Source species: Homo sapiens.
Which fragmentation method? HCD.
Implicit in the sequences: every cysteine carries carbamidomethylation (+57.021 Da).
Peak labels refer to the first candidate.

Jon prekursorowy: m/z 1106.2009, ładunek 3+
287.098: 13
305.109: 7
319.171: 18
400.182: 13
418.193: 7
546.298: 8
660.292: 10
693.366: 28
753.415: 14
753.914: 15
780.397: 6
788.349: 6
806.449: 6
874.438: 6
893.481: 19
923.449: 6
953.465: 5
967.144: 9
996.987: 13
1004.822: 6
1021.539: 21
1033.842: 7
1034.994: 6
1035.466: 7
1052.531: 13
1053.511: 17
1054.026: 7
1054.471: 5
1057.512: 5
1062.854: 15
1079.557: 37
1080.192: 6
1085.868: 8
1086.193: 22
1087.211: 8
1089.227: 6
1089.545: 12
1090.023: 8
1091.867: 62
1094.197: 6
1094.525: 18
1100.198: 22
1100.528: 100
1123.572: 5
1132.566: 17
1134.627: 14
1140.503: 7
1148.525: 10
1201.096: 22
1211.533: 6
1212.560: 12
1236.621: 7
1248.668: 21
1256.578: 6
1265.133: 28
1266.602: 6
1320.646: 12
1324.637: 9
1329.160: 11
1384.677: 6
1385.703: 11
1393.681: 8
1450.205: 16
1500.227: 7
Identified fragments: 1100.528 is precursor-NH3+++, 1265.133 is y25++, 693.366 is y6, 1201.096 is y23++, 1100.198 is precursor-H2O+++, 1248.668 is y11, 1021.539 is y9, 893.481 is y8, 319.171 is y3, 1132.566 is y22++, 1450.205 is y28++, 1062.854 is y31+++, 1134.627 is y10, 996.987 is y19++, 287.098 is b3-H2O, 400.182 is b4-H2O, 1212.560 is b24++, 1320.646 is y26-NH3++, 1329.160 is y26++, 1148.525 is b23++, 660.292 is b6, 1324.637 is b13, 546.298 is y5, 1236.621 is y24++, 305.109 is b3, 1033.842 is y30+++, 1140.503 is b11, 1035.466 is b10-H2O, 418.193 is b4, 806.449 is y7, 780.397 is y14++, 1211.533 is b12, 1384.677 is y27-NH3++, 874.438 is y16++, 788.349 is b7, 953.465 is y18++, 1123.572 is y22-H2O++
Call: [+43.0058]-SSSLNQQGAHSALSSASTSSHNLQSIFNIGSR
How sure: 0.99
Elemental formula: C135H218N46O52
Precursor error: -0.6 ppm
Intensity explained: 62%
Protein: Matrin-3 (MATR3, P43243)
Taxon: Homo sapiens
Measured neutral mass: 3315.581 Da
Order not shown by the fragments: N5-Q6, S15-A16, S17-T18, S19-H21, N28-I29, G30-R32